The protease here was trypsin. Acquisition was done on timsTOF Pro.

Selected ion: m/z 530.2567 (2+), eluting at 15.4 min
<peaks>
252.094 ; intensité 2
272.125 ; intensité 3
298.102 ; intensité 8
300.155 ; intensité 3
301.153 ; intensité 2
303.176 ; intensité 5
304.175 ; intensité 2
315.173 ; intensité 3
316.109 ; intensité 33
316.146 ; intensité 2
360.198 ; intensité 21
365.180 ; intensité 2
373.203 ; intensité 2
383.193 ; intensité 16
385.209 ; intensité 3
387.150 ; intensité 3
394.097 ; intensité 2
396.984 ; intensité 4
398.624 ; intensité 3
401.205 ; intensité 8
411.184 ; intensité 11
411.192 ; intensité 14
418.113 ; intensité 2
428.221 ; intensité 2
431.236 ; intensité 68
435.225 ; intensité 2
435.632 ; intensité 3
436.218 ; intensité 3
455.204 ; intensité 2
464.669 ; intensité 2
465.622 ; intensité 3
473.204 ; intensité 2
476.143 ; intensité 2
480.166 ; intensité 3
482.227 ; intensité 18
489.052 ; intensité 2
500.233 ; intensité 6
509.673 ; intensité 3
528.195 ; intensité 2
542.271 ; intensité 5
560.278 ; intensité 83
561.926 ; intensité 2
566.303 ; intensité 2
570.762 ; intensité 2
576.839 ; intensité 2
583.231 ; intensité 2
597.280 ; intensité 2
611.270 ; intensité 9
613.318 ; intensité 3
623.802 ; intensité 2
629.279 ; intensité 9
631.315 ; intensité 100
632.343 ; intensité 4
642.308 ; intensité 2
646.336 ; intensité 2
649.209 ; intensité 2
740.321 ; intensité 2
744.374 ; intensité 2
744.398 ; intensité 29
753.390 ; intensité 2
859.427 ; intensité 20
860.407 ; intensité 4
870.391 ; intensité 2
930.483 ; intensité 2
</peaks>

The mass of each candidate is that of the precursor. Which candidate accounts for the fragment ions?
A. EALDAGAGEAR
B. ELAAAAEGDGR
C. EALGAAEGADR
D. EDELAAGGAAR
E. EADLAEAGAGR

EADLAEAGAGR, choice E.

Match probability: 0.99
Annotated peaks:
mz,ion
272.125,AEA internal
298.102,b3-H2O
300.155,ADL internal
303.176,y3
316.109,b3
360.198,y4
385.209,LAEA internal
411.184,b4-H2O
431.236,y5
482.227,b5-H2O
500.233,b5
542.271,y6-H2O
560.278,y6
611.270,b6-H2O
629.279,b6
631.315,y7
744.398,y8
859.427,y9